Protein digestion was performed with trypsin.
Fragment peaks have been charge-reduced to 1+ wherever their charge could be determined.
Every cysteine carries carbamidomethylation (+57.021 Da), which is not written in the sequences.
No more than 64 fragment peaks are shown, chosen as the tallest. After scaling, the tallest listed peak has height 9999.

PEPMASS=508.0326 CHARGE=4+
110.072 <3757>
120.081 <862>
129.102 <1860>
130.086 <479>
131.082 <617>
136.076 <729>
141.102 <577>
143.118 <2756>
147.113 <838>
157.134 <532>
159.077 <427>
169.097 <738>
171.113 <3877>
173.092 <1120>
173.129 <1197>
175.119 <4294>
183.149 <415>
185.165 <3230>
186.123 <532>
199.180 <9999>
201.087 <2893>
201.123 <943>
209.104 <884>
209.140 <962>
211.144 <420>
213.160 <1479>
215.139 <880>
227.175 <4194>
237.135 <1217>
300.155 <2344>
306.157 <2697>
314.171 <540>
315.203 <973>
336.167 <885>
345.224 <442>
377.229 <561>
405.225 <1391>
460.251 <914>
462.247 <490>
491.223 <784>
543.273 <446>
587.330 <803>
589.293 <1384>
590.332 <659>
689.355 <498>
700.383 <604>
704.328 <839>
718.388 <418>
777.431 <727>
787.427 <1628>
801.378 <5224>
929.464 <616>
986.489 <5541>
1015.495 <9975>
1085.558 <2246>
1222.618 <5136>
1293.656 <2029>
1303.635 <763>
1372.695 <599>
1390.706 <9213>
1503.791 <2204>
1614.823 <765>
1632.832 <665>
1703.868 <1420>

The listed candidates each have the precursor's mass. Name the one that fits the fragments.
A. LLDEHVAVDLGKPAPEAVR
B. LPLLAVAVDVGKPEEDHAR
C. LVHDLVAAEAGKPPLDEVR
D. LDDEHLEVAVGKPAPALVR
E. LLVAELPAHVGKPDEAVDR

E - LLVAELPAHVGKPDEAVDR. b and y ions that find a matching peak: 3 for A, 2 for B, 2 for C, 1 for D and 14 for E.

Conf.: 99%
Annotation: 175.119 y1+, 460.251 y4+, 589.293 y5+, 801.378 y7+, 929.464 y8+, 986.489 y9+, 1085.558 y10+, 1222.618 y11+, 1293.656 y12+, 1390.706 y13+, 1503.791 y14+, 1632.832 y15+, 1703.868 y16+, 227.175 b2+, 1372.695 y13-H2O+, 1614.823 y15-H2O+, 199.180 a2+, 141.102 internal PA-CO, 143.118 internal VA-CO, 169.097 internal PA, 171.113 internal VA, 173.092 internal AE-CO, 183.149 internal LP-CO, 185.165 internal LV-CO, 186.123 internal GK, 201.087 internal AE, 209.104 internal AH, 209.140 internal HV-CO, 211.144 internal LP, 213.160 internal LV, 237.135 internal HV, 300.155 internal VAE, 306.157 internal PAH, 314.171 internal AEL, 405.225 internal PAHV, 462.247 internal PAHVG, 110.072 imm(H)